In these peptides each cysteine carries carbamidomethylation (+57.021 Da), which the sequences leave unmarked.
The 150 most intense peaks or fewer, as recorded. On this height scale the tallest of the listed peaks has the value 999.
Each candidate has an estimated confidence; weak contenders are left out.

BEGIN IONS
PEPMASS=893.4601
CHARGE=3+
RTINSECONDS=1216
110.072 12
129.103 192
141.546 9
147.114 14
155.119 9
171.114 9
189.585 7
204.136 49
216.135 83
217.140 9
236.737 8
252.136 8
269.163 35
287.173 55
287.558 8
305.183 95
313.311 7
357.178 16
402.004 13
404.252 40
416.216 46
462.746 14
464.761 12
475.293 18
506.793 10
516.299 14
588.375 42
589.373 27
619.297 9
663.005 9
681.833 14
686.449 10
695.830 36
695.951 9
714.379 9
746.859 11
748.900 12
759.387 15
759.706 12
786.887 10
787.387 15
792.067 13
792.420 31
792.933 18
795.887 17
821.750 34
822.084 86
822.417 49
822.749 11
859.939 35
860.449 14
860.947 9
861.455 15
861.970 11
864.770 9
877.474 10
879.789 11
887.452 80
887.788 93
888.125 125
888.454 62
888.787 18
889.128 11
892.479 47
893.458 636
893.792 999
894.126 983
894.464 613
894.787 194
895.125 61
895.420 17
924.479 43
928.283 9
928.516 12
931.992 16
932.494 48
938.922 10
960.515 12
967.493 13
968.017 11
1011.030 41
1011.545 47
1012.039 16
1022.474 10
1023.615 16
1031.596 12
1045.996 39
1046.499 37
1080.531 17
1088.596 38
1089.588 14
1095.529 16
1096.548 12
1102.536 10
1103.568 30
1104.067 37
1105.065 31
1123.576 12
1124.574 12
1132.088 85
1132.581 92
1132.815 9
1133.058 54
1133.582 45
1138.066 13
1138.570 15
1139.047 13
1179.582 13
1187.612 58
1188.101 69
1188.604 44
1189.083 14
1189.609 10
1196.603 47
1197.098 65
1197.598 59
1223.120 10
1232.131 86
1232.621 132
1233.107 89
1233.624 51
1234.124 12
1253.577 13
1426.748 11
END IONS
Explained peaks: 147.114 is y1, 204.136 is y2, 305.183 is y3, 404.252 is y4, 475.293 is y5, 588.375 is y6, 960.515 is y9, 1088.596 is y10, 748.900 is y14^2+, 792.420 is y15^2+, 931.992 is y18^2+, 1011.030 is y20^2+, 1103.568 is y22^2+, 1132.088 is y23^2+, 1196.603 is y24^2+, 1232.131 is y25^2+, 821.750 is y25^3+, 216.135 is b2, 287.173 is b3, 416.216 is b4, 1095.529 is b12, 1253.577 is b14, 695.830 is b15^2+, 795.887 is b17^2+, 859.939 is b18^2+, 1045.996 is b21^2+, 1102.536 is b22^2+, 1138.066 is b23^2+, 1187.612 is b24^2+, 129.103 is y1-H2O, 1123.576 is y23-NH3^2+, 1223.120 is y25-H2O^2+, 269.163 is b3-H2O, 786.887 is b17-H2O^2+, 787.387 is b17-NH3^2+, 887.452 is precursor-H2O^3+, 893.458 is precursor^3+, 171.114 is int. AV, 110.072 is Imm-H, 217.140 is b2 M+1, 589.373 is y6 M+1, 822.084 is y25^3+ M+1, 822.417 is y25^3+ M+2, 822.749 is y25^3+ M+3, 887.788 is precursor-H2O^3+ M+1, 888.125 is precursor-H2O^3+ M+2, 888.454 is precursor-H2O^3+ M+3, 893.792 is precursor^3+ M+1, 894.126 is precursor^3+ M+2, 894.464 is precursor^3+ M+3, 1046.499 is b21^2+ M+1, 1104.067 is y22^2+ M+1, 1132.581 is y23^2+ M+1, 1138.570 is b23^2+ M+1, 1197.098 is y24^2+ M+1, 1197.598 is y24^2+ M+2
Peptide candidates:
1. SKAEGGQSAAAHSAHTVKQEDIAVTGK, 99%
Calculated mass: 2677.3420 Da
Protein's organism: Homo sapiens
Order not fixed by the main ion series: S1-K2, G6-Q7, S8-A9, A10-H12, T16-V17, Q19-D21

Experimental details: The sample is from Homo sapiens. Digest: trypsin. Fragmentation type: HCD.